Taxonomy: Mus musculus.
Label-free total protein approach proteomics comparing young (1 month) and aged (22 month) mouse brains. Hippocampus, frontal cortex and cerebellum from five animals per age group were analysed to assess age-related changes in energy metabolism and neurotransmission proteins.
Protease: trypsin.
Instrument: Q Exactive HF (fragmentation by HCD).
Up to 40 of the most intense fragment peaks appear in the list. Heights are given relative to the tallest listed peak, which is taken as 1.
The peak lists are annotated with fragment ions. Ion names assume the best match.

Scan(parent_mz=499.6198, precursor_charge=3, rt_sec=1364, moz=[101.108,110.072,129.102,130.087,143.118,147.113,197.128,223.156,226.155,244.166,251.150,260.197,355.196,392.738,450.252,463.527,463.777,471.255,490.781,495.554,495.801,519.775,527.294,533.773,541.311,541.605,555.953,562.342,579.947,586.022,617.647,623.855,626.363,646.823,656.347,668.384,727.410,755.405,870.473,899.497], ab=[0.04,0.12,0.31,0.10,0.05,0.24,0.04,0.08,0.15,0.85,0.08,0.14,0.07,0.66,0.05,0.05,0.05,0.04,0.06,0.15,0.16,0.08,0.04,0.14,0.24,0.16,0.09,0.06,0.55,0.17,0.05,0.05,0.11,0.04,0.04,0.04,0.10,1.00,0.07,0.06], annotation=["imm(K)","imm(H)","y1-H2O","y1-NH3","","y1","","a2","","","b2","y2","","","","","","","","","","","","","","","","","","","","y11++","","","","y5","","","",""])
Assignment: HLHSAGIIHRDLK
Confidence: 0.70
Measured neutral mass: 1495.838 Da